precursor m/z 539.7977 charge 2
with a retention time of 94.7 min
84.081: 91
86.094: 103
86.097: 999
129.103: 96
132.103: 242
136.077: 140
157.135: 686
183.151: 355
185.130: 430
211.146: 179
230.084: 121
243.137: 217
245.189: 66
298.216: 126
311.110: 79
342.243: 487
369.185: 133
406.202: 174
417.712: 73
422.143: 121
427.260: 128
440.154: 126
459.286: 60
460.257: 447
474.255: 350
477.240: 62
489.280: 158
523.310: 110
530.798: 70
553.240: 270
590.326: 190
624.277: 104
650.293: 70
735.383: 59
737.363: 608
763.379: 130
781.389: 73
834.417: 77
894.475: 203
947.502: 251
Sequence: AIIEYM[Oxidation]PLL
Est. probability: 0.99
PTMs: oxidation on M6; Intensity explained: 78%; Cleavages seen: 7 of 8; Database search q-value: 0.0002; Observed mass: 1077.581 Da; Stretches of unproven order: A1-I2
Peak annotations:
| m/z | ion |
|---|---|
| 132.103 | y1 +L |
| 245.189 | y2 +L |
| 342.243 | y3 +P |
| 489.280 | y4 +M[Oxidation] |
| 781.389 | y6 +EY |
| 894.475 | y7 +I |
| 185.130 | b2 +AI |
| 298.216 | b3 +I |
| 427.260 | b4 +E |
| 590.326 | b5 +Y |
| 737.363 | b6 +M[Oxidation] |
| 834.417 | b7 +P |
| 947.502 | b8 +L |
| 763.379 | y6-H2O |
| 157.135 | a2 |
| 530.798 | prec-H2O++ |
| 183.151 | PL-CO internal |
| 211.146 | PL internal |
| 243.137 | IE internal |
| 311.110 | YM[Oxidation] internal |
| 406.202 | IEY internal |
| 422.143 | EYM[Oxidation]-H2O internal |
| 440.154 | EYM[Oxidation] internal |
| 553.240 | IEYM[Oxidation] internal |
| 86.097 | immonium L/I |
| 136.077 | immonium Y |

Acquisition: Organism of origin: Homo sapiens. Proteolytic digestion was not part of the sample preparation. Tandem mass spectra were obtained on Orbitrap Fusion by means of HCD fragmentation.